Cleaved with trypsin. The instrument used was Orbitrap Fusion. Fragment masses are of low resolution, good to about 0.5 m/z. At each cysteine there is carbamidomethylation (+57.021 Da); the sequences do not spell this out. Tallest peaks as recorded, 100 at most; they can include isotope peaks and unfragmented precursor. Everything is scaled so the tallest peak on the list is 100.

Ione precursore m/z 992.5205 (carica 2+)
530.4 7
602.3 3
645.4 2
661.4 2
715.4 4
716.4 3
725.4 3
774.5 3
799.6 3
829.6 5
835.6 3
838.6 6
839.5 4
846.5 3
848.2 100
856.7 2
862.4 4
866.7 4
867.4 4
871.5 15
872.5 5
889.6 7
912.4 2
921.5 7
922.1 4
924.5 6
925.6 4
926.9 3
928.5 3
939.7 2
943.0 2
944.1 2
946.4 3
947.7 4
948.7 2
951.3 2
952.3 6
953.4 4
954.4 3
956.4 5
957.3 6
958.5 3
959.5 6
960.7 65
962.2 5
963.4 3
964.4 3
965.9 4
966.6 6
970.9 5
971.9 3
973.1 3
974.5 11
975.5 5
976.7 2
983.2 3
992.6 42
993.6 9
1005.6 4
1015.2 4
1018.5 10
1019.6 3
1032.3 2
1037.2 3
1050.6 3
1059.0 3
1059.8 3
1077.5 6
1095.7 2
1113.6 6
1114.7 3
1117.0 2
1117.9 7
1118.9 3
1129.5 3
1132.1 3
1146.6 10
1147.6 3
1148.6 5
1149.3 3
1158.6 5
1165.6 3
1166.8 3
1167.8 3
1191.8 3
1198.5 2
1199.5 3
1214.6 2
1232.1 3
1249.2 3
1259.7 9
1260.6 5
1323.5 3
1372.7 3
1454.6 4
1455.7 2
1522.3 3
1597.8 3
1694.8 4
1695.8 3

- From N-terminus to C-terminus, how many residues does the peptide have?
  17 residues long.

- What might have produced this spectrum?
  AAM[Oxidation]PPQIIQFPEDQKVR
How sure: confident, 99%

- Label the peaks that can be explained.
  y4	530.4
y5	645.4
y6	774.5
y7	871.5
y8	1018.5
y9	1146.6
y10	1259.7
y11	1372.7
y13	1597.8
y14²⁺	848.2
b7	725.4
b8	838.6
b9	966.6
b10	1113.6
b13	1454.6
y9-NH3	1129.5
b10-H2O	1095.7
y7 M+1	872.5
y8 M+1	1019.6
b10 M+1	1114.7
y9 M+1	1147.6
y10 M+1	1260.6
b13 M+1	1455.7

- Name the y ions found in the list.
  y4, y5, y6, y7, y8, y9, y10, y11, y13 and y14.

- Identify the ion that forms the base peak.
  m/z 848.2 is labelled y14²⁺, which refers to the last 14 residues (PPQIIQFPEDQKVR), charge 2+.

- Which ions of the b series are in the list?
  b7, b8, b9, b10 and b13.

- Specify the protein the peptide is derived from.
  Myosin light chain kinase, smooth muscle (MYLK, A0A3Q2H2B2), residues 1384 to 1400.